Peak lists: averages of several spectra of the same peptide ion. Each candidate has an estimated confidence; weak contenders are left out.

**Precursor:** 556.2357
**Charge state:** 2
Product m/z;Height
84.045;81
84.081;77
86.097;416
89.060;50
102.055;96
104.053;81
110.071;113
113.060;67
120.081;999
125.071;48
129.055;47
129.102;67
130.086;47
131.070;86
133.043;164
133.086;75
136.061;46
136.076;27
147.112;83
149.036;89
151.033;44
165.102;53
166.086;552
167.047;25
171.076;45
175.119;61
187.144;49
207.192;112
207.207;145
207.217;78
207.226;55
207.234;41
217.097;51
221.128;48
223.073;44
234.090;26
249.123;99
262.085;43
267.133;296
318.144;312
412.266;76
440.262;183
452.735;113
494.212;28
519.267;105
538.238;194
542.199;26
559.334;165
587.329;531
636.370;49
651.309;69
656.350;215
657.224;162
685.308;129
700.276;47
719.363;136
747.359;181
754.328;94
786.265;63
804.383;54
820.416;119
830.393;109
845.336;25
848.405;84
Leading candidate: S(ph)RTIFC(cam)TF
P(correct): 0.65
Alternatives: SRT(ph)IFC(cam)TF - 0.35
Localization is not certain.
Source protein: Probable Fe(2+)-trafficking protein (yggX, P0A8P3)
Location: 2-9
Assignments under the best match: imm L/I = 86.097, imm F = 120.081, imm C(cam) = 133.043, y1 = 166.086, internal-C(cam)T-CO = 234.090, y2-H2O = 249.123, internal-C(cam)T = 262.085, y2 = 267.133, b4-H3PO4 = 440.262, b4 = 538.238, b5-H3PO4 = 587.329, b5 = 685.308, b6-H3PO4 = 747.359, b6 = 845.336, b7-H3PO4 = 848.405

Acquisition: The sample analysed here came from Escherichia coli. Ion dissociation was performed by HCD.